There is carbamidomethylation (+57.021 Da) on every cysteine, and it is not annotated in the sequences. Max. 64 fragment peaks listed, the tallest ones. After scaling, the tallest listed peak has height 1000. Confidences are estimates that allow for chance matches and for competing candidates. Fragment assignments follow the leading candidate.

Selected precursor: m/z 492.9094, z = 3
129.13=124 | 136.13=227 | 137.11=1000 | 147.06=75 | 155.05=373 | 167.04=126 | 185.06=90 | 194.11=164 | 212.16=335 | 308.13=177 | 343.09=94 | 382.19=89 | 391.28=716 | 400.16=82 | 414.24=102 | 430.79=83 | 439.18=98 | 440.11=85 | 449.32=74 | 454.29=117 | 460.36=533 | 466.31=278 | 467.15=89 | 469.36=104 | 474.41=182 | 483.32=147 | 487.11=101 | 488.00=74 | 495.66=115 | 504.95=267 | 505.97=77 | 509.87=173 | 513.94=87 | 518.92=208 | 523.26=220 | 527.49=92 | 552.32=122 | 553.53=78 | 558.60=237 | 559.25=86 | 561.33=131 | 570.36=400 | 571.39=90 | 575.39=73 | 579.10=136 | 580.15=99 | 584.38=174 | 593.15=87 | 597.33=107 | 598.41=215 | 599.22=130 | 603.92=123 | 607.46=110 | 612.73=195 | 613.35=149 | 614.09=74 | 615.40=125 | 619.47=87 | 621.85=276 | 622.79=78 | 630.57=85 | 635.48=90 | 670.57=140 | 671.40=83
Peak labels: 155.05 y1 +K(+8); 212.16 y2 +G; 343.09 y3 +M; 414.24 y4 +A; 607.46 y12 2+; 449.32 b5; 615.40 b6 +R(+10); 137.11 y1-H2O; 597.33 b6-H2O; 391.28 b8-H3PO4 2+; 518.92 b11-H3PO4 2+; 584.38 b12-H3PO4 2+; 483.32 b10-H3PO4 2+ or y5-H2O; 460.36 parent-H3PO4 3+; 487.11 parent-H2O 3+
Interpretation: R(+10)PAGGR(+10)PS(ph)PSAMGK(+8) (95%)
Modified residues: a heavy SILAC label on R1, a heavy SILAC label on R6, phosphorylation on S8 and a heavy SILAC label on K14
Mass error: +0.1 ppm
Intensity explained: 39%
Backbone bonds with an ion: 7 of 13
Source protein: La-related protein 4B (LARP4B, Q92615)
Species: Homo sapiens
Neutral mass: 1475.706 Da

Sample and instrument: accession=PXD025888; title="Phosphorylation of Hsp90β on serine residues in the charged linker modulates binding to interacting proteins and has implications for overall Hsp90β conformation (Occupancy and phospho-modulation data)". Derived from Homo sapiens. MS instrument: Orbitrap Fusion. Fragments were measured at unit resolution, so match them within 0.5 m/z.